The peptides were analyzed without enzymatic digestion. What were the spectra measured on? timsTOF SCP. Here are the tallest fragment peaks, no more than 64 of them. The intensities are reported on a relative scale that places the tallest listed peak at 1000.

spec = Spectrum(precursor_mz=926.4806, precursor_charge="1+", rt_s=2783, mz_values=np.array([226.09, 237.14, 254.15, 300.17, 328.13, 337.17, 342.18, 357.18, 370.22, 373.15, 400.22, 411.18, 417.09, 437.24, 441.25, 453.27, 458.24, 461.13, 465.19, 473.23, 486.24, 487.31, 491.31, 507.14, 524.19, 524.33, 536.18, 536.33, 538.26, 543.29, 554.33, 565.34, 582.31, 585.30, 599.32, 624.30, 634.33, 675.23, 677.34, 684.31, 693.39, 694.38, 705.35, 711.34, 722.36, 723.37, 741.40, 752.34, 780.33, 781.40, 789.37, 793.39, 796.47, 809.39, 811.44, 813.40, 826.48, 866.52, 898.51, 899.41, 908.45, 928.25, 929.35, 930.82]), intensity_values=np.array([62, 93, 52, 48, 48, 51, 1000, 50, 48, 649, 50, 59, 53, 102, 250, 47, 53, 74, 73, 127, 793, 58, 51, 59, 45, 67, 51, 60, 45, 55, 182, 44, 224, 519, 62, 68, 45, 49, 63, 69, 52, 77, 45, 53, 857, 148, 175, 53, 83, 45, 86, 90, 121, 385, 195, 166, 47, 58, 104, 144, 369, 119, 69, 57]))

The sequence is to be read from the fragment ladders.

The 1+ precursor ion, m/z 926.4806, has neutral mass 925.473 Da.

y series read C-terminus first; origin at water plus a proton (19.018):
y(n) 342.18: +323.16 = an unresolved gap
y(n) 441.25: +99.07 = V
y(n) 554.33: +113.08 = L/I
y(n) 811.44: +257.11 = tentatively A + W, or E + Q, order unknown
Interval from the last y ion to the full peptide (MH+): 115.04 = D

Reading from the N-terminal end, the b series starts at a proton (1.007):
b(n) 373.15: +372.14 = a gap consistent with W + W
b(n) 486.24: +113.09 = L/I
b(n) 585.30: +99.06 = V
b(n) 722.36: +137.06 = H
b(n) 809.39: +87.03 = S
(MH+ - H2O) less the final b ion: 99.08 = V

Together the steps give D[gap 257.11]LVHSV, with each open stretch written as its mass. L stands for leucine or isoleucine, which have the same mass.

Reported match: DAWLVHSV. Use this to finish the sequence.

257.11 = AW (calculated 257.116)
Total: 925.466 Da calculated, 925.473 Da from the precursor.

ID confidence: 0.99
Annotation:
342.18 → y3+
441.25 → y4+
554.33 → y5+
811.44 → y7+
373.15 → b3+
486.24 → b4+
585.30 → b5+
722.36 → b6+
809.39 → b7+
536.33 → y5-H2O+
458.24 → a4+
781.40 → a7+
908.45 → precursor-H2O+
237.14 → internal VH
300.17 → internal WL
437.24 → internal LVHS
723.37 → b6+ isotope